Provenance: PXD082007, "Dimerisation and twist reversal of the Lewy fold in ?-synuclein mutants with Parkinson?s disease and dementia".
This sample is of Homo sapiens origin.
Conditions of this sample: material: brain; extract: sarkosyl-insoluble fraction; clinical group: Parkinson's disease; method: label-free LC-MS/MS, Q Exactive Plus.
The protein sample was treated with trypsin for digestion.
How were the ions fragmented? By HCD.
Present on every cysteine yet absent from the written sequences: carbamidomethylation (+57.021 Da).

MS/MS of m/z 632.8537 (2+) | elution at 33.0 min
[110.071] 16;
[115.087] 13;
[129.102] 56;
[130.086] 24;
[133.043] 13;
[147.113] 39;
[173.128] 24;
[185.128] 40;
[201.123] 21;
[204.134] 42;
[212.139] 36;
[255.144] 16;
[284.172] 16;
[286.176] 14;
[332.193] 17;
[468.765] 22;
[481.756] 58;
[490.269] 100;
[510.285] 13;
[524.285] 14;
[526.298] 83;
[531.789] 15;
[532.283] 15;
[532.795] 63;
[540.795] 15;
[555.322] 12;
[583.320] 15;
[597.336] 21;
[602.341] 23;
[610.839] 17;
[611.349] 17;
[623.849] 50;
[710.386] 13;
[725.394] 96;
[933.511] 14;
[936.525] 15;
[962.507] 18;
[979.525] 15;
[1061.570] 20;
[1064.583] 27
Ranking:
- IATPR(cit)GAAPPGQK 90%
PTMs: citrullination on R5
Calculated mass: 1263.6935 Da
Explained intensity: 61%
Backbone bonds with an ion: 7 of 12
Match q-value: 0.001
Protein match: Microtubule-associated protein tau (MAPT, P10636)
Species: Homo sapiens
Fragment annotation: 147.113 [y1], 332.193 [y3], 526.298 [y5], 725.394 [y8], 979.525 [y10], 490.269 [y10 2+], 540.795 [y11 2+], 185.128 [b2], 286.176 [b3], 597.336 [b6], 933.511 [b10], 129.102 [y1-H2O], 130.086 [y1-NH3], 962.507 [y10-NH3], 481.756 [y10-NH3 2+], 531.789 [y11-H2O 2+], 532.283 [y11-NH3 2+], 623.849 [prec-H2O 2+], 255.144 [int(PR(cit))]